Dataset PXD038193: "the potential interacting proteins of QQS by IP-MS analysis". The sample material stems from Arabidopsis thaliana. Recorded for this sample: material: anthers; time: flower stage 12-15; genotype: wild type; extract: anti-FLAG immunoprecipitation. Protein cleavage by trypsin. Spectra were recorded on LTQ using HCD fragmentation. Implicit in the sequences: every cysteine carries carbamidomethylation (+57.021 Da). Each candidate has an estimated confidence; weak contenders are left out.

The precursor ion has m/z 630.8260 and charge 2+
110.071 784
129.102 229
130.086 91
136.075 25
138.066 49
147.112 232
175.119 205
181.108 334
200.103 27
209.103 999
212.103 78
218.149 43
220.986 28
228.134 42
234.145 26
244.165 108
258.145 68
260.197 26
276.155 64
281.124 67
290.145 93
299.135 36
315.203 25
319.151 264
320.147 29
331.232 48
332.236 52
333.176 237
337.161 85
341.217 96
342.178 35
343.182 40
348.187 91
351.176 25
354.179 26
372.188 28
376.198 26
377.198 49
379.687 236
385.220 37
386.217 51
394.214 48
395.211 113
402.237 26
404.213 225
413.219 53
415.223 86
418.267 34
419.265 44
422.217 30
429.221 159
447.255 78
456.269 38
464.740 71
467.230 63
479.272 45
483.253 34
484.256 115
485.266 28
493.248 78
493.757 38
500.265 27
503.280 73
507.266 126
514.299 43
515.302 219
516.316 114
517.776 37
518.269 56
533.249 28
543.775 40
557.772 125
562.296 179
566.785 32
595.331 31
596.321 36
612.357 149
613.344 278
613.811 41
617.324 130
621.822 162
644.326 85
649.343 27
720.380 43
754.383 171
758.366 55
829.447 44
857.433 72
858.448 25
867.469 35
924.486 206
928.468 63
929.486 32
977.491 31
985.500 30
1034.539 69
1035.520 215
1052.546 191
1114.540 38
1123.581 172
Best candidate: HAQGIHNVAGEK
P(correct): 0.99
Chemical formula: C53H85N19O17
Calculated monoisotopic mass: 1259.6371 Da
Mass error: +0.3 ppm
Share of listed intensity explained: 65%
Bond coverage: 11 of 11
Peak identities: H immonium 110.071, y1-18 129.102, y1-17 130.086, y1 147.112, a2 181.108, int AQ 200.103, b2 209.103, int VAG 228.134, y2-18 258.145, y2 276.155, b3-18 319.151, y3 333.176, b3 337.161, int NVAG 342.178, int HNV 351.176, b7^2 379.687, y4 404.213, b8^2 429.221, b9^2 464.740, a5 479.272, y5-18 485.266, b10^2 493.248, y5 503.280, b5 507.266, y10-18^2 517.776, b11^2 557.772, y11^2 562.296, y6 617.324, p-18^2 621.822, b6 644.326, y7 754.383, b7 758.366, b8 857.433, y8 867.469, y9 924.486, b9 928.468, b10 985.500, y10-18 1034.539, y10-17 1035.520, y10 1052.546, b11 1114.540, y11 1123.581